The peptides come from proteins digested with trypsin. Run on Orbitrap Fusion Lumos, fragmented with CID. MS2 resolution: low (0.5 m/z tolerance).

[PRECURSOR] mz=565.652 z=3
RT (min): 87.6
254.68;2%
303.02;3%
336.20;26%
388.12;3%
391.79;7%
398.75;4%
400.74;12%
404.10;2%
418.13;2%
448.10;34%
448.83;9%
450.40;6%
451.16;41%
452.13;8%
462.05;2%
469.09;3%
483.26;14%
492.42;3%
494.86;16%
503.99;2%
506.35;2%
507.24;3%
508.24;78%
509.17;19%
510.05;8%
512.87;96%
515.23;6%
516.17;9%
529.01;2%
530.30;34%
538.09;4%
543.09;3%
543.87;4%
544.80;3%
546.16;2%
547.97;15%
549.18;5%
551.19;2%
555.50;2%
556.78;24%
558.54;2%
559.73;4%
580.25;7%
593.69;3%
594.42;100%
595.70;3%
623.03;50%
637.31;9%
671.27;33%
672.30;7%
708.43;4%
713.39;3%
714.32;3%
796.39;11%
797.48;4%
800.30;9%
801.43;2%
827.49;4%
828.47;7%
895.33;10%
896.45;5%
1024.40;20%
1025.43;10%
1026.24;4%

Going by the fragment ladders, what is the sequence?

The precursor has m/z 565.652 and charge 3+, which gives a neutral mass of 1693.934 Da.

y ions in order from the C-terminus, measured from water plus a proton (19.018):
y1 451.16: +432.14 = K(+304.21)
y2 508.24: +57.08 = G
y3 671.27: +163.03 = Y
y4 800.30: +129.03 = E
Mass difference, last y ion to MH+: 894.64 = a stretch of undetermined residues

b ions in order from the N-terminus, measured from a proton (1.007):
b1 404.10: +403.09 = V with the terminal +304.21
b2 551.19: +147.09 = F
b(n) 796.39: +245.20 = perhaps M + N (order unknown)
b(n) 895.33: +98.94 = V
b(n) 1024.40: +129.07 = E
The last b ion falls 652.53 short of MH+ minus water, which corresponds to a stretch of undetermined residues

Together the steps give (+304.21)-VF<gap 245.20>VEYGK(+304.21), with each open stretch written as its mass.

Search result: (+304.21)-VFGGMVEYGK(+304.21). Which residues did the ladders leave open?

The gap of 245.20 is GGM, calculated 245.083.
Its calculated mass is 1693.936 Da, and the precursor gives 1693.934.

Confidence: 0.99
What each peak is:
336.20 → y3^2+
400.74 → y4^2+
404.10 → b1
448.10 → b6^2+
451.16 → y1
452.13 → y1 M+1
508.24 → y2
509.17 → y2 M+1
512.87 → b7^2+
516.17 → y6^2+
551.19 → b2
580.25 → a3
594.42 → b8^2+
623.03 → b9^2+
637.31 → a4 or y9-H2O^2+
671.27 → y3
672.30 → y3 M+1
796.39 → b5
797.48 → b5 M+1
800.30 → y4
801.43 → y4 M+1
895.33 → b6
896.45 → b6 M+1
1024.40 → b7
1025.43 → b7 M+1